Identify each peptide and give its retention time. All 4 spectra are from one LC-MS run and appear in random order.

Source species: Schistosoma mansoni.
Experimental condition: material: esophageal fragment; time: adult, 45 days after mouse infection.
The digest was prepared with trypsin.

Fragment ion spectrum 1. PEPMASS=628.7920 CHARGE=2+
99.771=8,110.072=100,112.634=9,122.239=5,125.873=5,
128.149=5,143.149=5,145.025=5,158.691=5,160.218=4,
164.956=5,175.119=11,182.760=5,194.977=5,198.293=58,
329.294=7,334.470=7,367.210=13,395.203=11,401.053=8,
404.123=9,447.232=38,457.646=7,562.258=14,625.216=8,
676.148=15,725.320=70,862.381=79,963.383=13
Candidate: TGVHHYN(+0.98)GTNR (almost certain)
Fragment ions:
- 110.072: Imm-H
- 175.119: y1
- 367.210: a4
- 395.203: b4
- 447.232: y4
- 562.258: y5
- 725.320: y6
- 862.381: y7
Eluted at 14.8 min

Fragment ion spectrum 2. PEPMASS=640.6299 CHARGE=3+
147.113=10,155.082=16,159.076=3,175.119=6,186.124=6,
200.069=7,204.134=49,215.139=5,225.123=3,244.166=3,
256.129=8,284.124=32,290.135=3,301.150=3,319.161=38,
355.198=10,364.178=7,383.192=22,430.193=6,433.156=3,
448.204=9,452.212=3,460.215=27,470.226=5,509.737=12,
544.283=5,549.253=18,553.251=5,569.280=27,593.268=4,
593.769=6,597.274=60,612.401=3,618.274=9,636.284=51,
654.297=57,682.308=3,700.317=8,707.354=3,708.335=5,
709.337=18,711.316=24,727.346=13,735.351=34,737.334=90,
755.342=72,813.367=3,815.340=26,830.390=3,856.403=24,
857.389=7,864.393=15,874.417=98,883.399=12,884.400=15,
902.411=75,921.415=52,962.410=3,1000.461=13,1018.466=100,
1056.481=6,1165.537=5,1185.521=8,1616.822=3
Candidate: RDSTHGTFPGEVSTEN(+0.98)GK (almost certain)
Fragment ions:
- 147.113: y1
- 155.082: int(PG)
- 159.076: int(GT)
- 186.124: y2-H2O
- 204.134: y2
- 284.124: int(PGE)
- 290.135: b5-H2O^2+
- 301.150: y3-H2O
- 319.161: y3
- 383.192: int(PGEV)
- 430.193: y4-H2O
- 433.156: int(STEN(+0.98))
- 448.204: y4
- 460.215: b4
- 470.226: int(PGEVS)
- 509.737: y10^2+
- 549.253: y5
- 569.280: a5
- 593.268: b11^2+
- 597.274: b5
- 618.274: y6-H2O
- 636.284: y6
- 654.297: b6
- 727.346: a7
- 735.351: y7
- 737.334: b7-H2O
- 755.342: b7
- 864.393: y8
- 874.417: a8
- 884.400: b8-H2O
- 902.411: b8
- 921.415: y9
- 1000.461: y10-H2O
- 1018.466: y10
- 1056.481: b10
- 1165.537: y11
- 1185.521: b11
Eluted at 26.9 min

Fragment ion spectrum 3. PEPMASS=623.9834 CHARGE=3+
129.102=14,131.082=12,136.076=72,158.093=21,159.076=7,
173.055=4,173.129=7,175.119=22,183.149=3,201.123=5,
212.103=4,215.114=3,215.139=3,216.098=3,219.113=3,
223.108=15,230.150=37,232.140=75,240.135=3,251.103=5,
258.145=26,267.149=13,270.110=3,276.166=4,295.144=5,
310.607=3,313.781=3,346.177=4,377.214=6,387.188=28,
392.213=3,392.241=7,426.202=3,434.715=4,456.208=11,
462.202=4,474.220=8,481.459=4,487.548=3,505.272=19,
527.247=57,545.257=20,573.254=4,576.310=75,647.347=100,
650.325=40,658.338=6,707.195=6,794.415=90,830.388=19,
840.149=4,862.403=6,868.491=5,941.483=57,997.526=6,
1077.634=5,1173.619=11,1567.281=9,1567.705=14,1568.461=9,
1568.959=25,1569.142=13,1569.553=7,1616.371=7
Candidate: (+57.02)-TVESALGDVFFAAQTTR (highly likely)
Fragment ions:
- 131.082: a1
- 158.093: y1-NH3
- 159.076: b1
- 173.055: int(GD)
- 175.119: y1
- 219.113: int(FA)
- 230.150: a2
- 240.135: b2-H2O
- 258.145: b2
- 267.149: int(FF-CO)
- 276.166: y2
- 295.144: int(FF)
- 377.214: y3
- 387.188: b3
- 456.208: b4-H2O
- 474.220: b4
- 505.272: y4
- 527.247: b5-H2O
- 545.257: b5
- 576.310: y5
- 647.347: y6
- 658.338: b6
- 794.415: y7
- 830.388: b8
- 941.483: y8
Eluted at 69.8 min

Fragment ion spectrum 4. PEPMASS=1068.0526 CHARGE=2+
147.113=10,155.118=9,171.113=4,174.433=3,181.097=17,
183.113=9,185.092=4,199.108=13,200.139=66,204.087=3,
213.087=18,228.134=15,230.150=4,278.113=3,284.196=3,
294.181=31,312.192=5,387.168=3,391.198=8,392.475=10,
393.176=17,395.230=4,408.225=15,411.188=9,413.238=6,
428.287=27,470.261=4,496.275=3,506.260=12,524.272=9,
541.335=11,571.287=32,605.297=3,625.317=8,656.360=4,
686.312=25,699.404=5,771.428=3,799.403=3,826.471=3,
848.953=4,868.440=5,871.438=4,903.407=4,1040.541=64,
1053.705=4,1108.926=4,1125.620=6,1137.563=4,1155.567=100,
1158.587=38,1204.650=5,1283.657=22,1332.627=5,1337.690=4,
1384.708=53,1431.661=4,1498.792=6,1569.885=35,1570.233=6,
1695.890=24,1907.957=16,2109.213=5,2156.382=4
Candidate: NIPDPTITKN(+0.98)GLAIDYNFK (highly likely)
Fragment ions:
- 147.113: y1
- 171.113: int(GL)
- 181.097: int(PT-H2O)
- 185.092: int(PD-CO)
- 199.108: int(PT)
- 200.139: a2
- 213.087: int(PD)
- 228.134: b2
- 230.150: int(TK)
- 278.113: int(YN)
- 294.181: y2
- 312.192: int(PTI)
- 391.198: y3-NH3
- 408.225: y3
- 411.188: int(PDPT)
- 413.238: int(PTIT)
- 524.272: int(PDPTI)
- 541.335: int(PTITK)
- 571.287: y4
- 625.317: int(PDPTIT)
- 656.360: int(PTITKN(+0.98))
- 686.312: y5
- 799.403: y6
- 1040.541: y9
- 1137.563: y10-H2O
- 1155.567: y10
- 1283.657: y11
- 1384.708: y12
- 1695.890: y15
- 1907.957: y17
Eluted at 58.0 min